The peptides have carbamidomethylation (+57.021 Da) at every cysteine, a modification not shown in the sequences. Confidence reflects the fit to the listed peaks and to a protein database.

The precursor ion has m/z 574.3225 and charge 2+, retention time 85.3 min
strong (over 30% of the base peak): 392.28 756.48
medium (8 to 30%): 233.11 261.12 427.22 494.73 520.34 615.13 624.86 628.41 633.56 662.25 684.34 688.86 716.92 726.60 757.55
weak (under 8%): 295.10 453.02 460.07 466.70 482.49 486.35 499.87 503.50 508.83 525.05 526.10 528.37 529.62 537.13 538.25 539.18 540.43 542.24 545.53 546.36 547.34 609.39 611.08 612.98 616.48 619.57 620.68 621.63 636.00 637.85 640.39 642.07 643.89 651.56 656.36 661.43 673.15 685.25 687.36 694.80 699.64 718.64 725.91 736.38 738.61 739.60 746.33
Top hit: DTVKALQPYL [0.99]
Elemental formula: C53H86N12O16
Calculated mass: 1146.6285 Da
Precursor error: +1.7 ppm
Neutral mass: 1146.630 Da
Fragment annotation: y3 at 392.28 | b4-17 at 427.22 | y4 at 520.34 | b6 at 628.41 | y5 at 633.56 | b7 at 756.48 | b7 M+1 at 757.55

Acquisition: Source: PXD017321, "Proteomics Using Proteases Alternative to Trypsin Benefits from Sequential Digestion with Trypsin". Sample origin: Schizosaccharomyces pombe OY26. Instrument: LTQ Orbitrap Elite, CID. Fragment m/z values are accurate only to about 0.5.